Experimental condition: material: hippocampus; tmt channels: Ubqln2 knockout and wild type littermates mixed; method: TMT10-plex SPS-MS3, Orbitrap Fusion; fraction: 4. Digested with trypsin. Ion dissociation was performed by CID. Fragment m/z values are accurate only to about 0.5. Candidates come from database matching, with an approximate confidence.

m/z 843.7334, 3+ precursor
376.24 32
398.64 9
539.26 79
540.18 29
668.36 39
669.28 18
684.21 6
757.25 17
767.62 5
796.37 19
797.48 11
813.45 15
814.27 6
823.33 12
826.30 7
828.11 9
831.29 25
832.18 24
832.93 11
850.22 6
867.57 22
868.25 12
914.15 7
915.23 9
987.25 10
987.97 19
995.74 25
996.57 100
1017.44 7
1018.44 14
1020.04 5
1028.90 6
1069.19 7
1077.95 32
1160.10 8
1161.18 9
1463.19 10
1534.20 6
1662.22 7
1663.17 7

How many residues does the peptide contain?
20 residues long.

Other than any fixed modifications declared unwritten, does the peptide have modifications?
Yes, it carries a TMT 6/10/11-plex tag on K20.

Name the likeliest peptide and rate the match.
* TATSLDLEWDNSEAEAQEYK[TMT6plex] (almost certain, 99%)

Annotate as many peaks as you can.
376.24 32 y1
398.64 9 y4 2+
539.26 79 y2
540.18 29 y2 iso1
668.36 39 y3
669.28 18 y3 iso1
684.21 6 b7-H2O
757.25 17 y11 2+
767.62 5 b14 2+
796.37 19 y4
797.48 11 y4 iso1
813.45 15 b8-H2O
814.27 6 b8-H2O iso1
823.33 12 b15-H2O 2+ or b15-NH3 2+
826.30 7 ?
828.11 9 ?
831.29 25 b8
832.18 24 ?
832.93 11 ?
850.22 6 y12 2+
867.57 22 b16 2+ or y5
868.25 12 ?
914.15 7 ?
915.23 9 ?
987.25 10 ?
987.97 19 ?
995.74 25 b18 2+
996.57 100 y6
1017.44 7 b9
1018.44 14 ?
1020.04 5 ?
1028.90 6 y15 2+
1069.19 7 ?
1077.95 32 b19 2+
1160.10 8 ?
1161.18 9 ?
1463.19 10 ?
1534.20 6 ?
1662.22 7 ?
1663.17 7 ?

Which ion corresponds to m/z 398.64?
The peak at m/z 398.64 belongs to y4 2+, i.e. the last 4 residues (QEYK), charge 2+.